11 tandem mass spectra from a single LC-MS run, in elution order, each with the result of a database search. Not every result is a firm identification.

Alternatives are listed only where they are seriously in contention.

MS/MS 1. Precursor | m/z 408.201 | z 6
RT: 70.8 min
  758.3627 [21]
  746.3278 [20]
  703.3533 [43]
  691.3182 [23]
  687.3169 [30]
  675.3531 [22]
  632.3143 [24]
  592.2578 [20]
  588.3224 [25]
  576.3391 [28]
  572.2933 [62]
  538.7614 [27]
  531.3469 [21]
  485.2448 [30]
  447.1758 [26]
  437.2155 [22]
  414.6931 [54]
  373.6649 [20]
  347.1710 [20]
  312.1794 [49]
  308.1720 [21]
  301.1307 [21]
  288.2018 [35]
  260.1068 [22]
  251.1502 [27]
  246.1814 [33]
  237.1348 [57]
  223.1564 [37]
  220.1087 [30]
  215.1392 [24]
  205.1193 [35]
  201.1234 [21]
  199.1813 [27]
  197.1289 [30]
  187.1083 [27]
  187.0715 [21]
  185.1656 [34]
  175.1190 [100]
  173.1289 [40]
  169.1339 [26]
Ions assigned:
* 175.1190 = y1
* 312.1794 = y2
* 205.1193 = y3²⁺
* 572.2933 = y4
* 687.3169 = y5
* 758.3627 = y6
* 237.1348 = b2
* 308.1720 = b3
* 691.3182 = b6
* 414.6931 = b7²⁺
* 437.2155 = int(HLAD)
* 447.1758 = int(N[+0.9840]GHH)
Ranking:
  VHAGYYHISVN[+0.9840]GHHLADYPHR (confidence 90%)

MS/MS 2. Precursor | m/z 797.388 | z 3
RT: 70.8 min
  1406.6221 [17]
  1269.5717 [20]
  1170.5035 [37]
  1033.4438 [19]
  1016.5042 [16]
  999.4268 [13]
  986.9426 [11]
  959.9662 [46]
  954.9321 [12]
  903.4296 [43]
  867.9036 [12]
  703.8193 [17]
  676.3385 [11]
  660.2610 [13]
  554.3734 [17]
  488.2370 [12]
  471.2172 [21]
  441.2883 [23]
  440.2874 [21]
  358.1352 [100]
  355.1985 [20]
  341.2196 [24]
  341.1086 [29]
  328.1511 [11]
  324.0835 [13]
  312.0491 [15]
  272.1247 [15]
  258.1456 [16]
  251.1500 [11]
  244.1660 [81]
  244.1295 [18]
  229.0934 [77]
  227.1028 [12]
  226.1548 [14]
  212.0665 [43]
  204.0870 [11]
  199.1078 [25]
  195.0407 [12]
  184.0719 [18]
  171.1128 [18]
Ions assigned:
* 244.1660 = y2
* 488.2370 = y4
* 1033.4438 = y10
* 1170.5035 = y11
* 1269.5717 = y12
* 1406.6221 = y13
* 703.8193 = y13²⁺
* 867.9036 = y17²⁺
* 903.4296 = y18²⁺
* 959.9662 = y19²⁺
* 1016.5042 = y20²⁺
* 229.0934 = b2
* 358.1352 = b3
* 471.2172 = b4
* 226.1548 = y2-H2O
* 355.1985 = y3-H2O
* 212.0665 = b2-NH3
* 341.1086 = b3-NH3
* 171.1128 = int(AV)
* 199.1078 = int(EP-CO)
* 227.1028 = int(EP)
Ranking:
  NNEIIASAAVHVHSSANADDEPK via the M+1 peak (confidence 99%)

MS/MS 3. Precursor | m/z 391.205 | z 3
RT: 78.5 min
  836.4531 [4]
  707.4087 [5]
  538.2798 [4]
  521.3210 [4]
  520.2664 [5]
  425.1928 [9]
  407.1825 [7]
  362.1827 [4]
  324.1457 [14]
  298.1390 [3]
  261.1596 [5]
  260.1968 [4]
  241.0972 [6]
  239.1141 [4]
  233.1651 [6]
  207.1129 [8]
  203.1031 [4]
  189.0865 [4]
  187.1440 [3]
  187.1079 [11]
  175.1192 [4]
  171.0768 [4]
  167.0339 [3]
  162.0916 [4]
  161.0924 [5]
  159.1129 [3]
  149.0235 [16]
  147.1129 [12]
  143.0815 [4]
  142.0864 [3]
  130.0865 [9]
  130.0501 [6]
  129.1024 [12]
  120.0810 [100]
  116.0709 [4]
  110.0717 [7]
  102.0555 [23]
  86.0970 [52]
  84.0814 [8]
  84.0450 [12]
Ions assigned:
* 147.1129 = y1
* 260.1968 = y2
* 261.1596 = y4²⁺
* 707.4087 = y5
* 836.4531 = y6
* 129.1024 = y1-H2O
* 130.0865 = y1-NH3
* 207.1129 = a2
* 161.0924 = int(ST-CO)
* 171.0768 = int(ST-H2O)
* 189.0865 = int(ST)
* 84.0450 = immonium E-H2O
* 84.0814 = immonium K-NH3
* 86.0970 = immonium L/I
* 102.0555 = immonium E
* 120.0810 = immonium F
Ranking:
  FSTEK[+58.0055]FNLK (confidence 70%)

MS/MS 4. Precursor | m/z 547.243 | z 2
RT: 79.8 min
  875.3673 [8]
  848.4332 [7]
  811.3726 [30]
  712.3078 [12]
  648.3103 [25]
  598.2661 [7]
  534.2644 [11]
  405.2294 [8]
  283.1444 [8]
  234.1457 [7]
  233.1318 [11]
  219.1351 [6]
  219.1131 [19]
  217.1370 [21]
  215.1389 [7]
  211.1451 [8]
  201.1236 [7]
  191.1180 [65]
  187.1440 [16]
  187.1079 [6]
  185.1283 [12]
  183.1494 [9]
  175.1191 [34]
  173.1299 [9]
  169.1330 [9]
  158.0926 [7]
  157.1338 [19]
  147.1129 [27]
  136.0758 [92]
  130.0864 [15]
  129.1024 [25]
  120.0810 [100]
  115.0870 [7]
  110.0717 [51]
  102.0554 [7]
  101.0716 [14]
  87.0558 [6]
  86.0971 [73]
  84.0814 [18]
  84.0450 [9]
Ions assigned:
* 175.1191 = y1
* 598.2661 = y4
* 712.3078 = y5
* 875.3673 = y6
* 219.1131 = b2
* 158.0926 = y1-NH3
* 534.2644 = y4-CH4SO
* 648.3103 = y5-CH4SO
* 811.3726 = y6-CH4SO
* 191.1180 = a2
* 84.0450 = immonium E-H2O
* 87.0558 = immonium N
* 102.0554 = immonium E
* 120.0810 = immonium F
* 136.0758 = immonium Y
Ranking:
  AFYNEFM[+15.9949]R (confidence 70%)

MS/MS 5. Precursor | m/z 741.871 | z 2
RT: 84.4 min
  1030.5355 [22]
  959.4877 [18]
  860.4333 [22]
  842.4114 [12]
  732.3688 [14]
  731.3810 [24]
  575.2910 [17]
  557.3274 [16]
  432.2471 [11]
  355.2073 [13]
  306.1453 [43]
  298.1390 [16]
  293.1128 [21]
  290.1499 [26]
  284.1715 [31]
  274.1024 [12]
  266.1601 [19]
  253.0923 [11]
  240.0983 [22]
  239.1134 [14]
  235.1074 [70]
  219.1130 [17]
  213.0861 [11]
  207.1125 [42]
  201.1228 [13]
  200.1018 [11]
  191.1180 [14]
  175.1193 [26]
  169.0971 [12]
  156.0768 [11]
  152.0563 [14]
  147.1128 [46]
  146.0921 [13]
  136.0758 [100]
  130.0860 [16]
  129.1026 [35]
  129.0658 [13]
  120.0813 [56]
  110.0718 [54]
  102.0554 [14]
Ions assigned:
* 147.1128 = y1
* 284.1715 = y2
* 355.2073 = y3
* 575.2910 = y5
* 731.3810 = y7
* 860.4333 = y8
* 959.4877 = y9
* 1030.5355 = y10
* 235.1074 = b2
* 306.1453 = b3
* 129.1026 = y1-H2O
* 130.0860 = y1-NH3
* 266.1601 = y2-H2O
* 842.4114 = y8-H2O
* 207.1125 = a2
* 191.1180 = int(AF-CO)
* 219.1130 = int(AF)
* 290.1499 = int(AAF)
* 102.0554 = immonium E
* 110.0718 = immonium H
* 120.0813 = immonium F
* 136.0758 = immonium Y
Ranking:
  YAAFAVEGVGYAHK (confidence 99%)

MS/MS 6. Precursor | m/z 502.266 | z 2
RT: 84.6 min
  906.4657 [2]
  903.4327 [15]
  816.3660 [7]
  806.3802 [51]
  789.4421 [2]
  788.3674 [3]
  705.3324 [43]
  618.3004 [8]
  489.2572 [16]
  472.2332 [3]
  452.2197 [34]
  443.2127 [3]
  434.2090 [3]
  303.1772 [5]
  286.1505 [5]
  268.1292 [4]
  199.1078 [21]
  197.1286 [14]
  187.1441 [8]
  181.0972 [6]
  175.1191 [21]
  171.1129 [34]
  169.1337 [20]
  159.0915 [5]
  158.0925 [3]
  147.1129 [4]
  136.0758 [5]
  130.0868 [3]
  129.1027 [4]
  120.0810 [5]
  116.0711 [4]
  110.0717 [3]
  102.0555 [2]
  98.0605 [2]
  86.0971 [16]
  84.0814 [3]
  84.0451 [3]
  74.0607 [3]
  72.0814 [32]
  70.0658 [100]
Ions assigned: -
Ranking: no confident match

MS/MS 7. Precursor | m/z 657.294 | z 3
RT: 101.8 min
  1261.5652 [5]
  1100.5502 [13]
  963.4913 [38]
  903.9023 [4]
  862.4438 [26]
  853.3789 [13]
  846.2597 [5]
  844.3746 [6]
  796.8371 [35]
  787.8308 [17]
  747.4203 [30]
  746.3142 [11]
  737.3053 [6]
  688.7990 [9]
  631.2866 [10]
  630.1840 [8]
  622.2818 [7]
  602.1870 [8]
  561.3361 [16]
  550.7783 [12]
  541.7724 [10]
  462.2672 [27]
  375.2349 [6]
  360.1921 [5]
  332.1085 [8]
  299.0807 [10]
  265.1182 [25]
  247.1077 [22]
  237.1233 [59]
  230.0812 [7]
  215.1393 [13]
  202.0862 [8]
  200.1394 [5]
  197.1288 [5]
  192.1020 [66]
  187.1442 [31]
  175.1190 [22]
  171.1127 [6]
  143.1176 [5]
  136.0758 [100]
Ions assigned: -
Ranking: no reliable match

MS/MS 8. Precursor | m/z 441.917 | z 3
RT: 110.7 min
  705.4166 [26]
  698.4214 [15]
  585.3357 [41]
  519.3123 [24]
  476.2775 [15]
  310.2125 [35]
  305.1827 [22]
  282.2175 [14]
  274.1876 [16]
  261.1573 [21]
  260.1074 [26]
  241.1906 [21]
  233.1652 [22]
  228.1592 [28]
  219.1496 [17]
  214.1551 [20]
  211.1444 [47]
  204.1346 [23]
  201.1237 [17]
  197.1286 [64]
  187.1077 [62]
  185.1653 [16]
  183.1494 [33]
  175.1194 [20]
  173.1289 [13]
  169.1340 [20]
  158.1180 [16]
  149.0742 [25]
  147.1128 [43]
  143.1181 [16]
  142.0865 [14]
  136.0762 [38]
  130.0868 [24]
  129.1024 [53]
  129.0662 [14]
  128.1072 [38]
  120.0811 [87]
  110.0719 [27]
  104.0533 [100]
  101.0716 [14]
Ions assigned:
* 147.1128 = y1
* 204.1346 = y2
* 305.1827 = y3
* 519.3123 = y5
* 705.4166 = y6
* 476.2775 = y8²⁺
* 260.1074 = b2
* 129.1024 = y1-H2O
* 130.0868 = y1-NH3
* 187.1077 = y2-NH3
* 201.1237 = y4-NH3²⁺
* 101.0716 = immonium Q
* 104.0533 = immonium M
* 120.0811 = immonium F
Ranking:
  MQIFVK[+58.0055]TLTGK (confidence 75%)

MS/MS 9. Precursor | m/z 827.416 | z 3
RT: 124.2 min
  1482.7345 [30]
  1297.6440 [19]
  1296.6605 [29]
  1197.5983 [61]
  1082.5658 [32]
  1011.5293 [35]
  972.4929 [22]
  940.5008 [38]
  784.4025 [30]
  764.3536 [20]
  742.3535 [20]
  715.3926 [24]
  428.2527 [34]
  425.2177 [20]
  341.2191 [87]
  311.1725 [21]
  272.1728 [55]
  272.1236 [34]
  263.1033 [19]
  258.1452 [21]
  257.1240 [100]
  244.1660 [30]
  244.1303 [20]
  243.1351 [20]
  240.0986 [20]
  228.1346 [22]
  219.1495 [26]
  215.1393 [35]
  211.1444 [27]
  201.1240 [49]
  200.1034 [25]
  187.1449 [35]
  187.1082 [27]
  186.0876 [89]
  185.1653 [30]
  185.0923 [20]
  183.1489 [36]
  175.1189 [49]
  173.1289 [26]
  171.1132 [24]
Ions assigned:
* 244.1660 = y2
* 341.2191 = y3
* 171.1132 = y3²⁺
* 428.2527 = y4
* 715.3926 = y7
* 972.4929 = y9
* 219.1495 = a2
Ranking:
  VFDPSTASSSLSQTVQESTVSPPK via the M+1 peak (confidence 60%)

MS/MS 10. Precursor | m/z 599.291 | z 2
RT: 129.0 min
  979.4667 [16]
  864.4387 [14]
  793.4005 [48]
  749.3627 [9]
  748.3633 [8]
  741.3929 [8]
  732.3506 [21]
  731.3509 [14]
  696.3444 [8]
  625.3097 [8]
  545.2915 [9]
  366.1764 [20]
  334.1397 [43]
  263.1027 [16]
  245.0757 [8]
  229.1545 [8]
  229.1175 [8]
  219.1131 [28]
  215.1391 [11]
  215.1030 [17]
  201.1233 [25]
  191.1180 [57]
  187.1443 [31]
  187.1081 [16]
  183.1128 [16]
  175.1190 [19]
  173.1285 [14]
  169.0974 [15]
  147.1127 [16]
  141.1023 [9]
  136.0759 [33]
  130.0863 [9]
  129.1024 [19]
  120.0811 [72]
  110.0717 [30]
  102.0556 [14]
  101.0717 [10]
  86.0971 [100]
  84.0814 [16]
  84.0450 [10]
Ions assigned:
* 175.1190 = y1
* 625.3097 = y4
* 696.3444 = y5
* 793.4005 = y6
* 864.4387 = y7
* 979.4667 = y8
* 219.1131 = b2
* 334.1397 = b3
* 191.1180 = a2
* 120.0811 = immonium F
Ranking:
  AFDAPATW[+15.9949]FR (confidence 70%)

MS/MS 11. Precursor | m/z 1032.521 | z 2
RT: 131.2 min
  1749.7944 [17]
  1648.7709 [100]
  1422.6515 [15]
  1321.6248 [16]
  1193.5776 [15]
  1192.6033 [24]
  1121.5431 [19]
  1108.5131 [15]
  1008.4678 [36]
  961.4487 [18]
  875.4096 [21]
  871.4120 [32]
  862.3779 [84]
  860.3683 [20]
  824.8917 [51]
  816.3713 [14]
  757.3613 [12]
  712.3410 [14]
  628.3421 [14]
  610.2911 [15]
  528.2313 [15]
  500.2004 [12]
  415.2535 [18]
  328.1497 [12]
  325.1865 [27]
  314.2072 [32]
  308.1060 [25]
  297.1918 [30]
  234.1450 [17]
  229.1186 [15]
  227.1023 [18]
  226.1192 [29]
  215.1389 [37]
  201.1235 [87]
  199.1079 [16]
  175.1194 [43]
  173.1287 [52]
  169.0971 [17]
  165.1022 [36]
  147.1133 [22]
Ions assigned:
* 175.1194 = y1
* 610.2911 = y5
* 757.3613 = y6
* 871.4120 = y7
* 1008.4678 = y8
* 1121.5431 = y9
* 1321.6248 = y11
* 1422.6515 = y12
* 1648.7709 = y14
* 824.8917 = y14²⁺
* 1749.7944 = y15
* 875.4096 = y15²⁺
* 201.1235 = b2
* 314.2072 = b3
* 415.2535 = b4
* 1192.6033 = b11
* 816.3713 = y14-NH3²⁺
* 173.1287 = a2
* 199.1079 = int(TP)
* 215.1389 = int(IT)
* 227.1023 = int(PE)
* 328.1497 = int(TPE)
* 528.2313 = int(PETEA)
Ranking:
  SLITPETEALHNFSSFNR via the M+1 peak (confidence 99%)

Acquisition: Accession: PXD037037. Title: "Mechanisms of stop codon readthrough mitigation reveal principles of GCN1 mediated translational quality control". Organisms in this study: Caenorhabditis elegans and Homo sapiens. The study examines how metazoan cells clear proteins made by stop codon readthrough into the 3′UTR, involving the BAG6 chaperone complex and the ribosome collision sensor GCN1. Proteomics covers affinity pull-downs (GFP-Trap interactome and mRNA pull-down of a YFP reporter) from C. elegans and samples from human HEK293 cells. Proteolysis was carried out with trypsin. The mass spectrometer used was Q Exactive HF, with HCD as the fragmentation method.